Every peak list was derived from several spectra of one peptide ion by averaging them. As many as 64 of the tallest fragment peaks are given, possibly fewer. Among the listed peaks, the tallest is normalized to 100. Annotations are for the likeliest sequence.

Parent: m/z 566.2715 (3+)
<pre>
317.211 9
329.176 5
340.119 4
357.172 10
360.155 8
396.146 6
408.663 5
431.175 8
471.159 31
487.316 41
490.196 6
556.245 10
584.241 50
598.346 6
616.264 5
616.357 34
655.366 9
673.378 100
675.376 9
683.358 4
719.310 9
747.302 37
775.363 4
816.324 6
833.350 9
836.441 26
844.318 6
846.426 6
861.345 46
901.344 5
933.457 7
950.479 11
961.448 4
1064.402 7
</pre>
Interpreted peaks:
317.211  y3
340.119  SHD internal
357.172  GEGL internal
431.175  b7(2+)
471.159  b4
487.316  y5
556.245  a5
584.241  b5
598.346  y6-18
616.357  y6
655.366  y7-18
673.378  y7
719.310  a6
747.302  b6
833.350  a7
836.441  y8
844.318  b7-17
861.345  b7
933.457  y9-17
950.479  y9
1064.402  b9-17
Possible sequences:
- MSHDIYNYGEGLIGK: 99%
Modified residues: none
Calculated mass: 1695.7927 Da
Matched intensity: 87%

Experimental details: Material from Zea mays was analysed. The data were collected using CID fragmentation.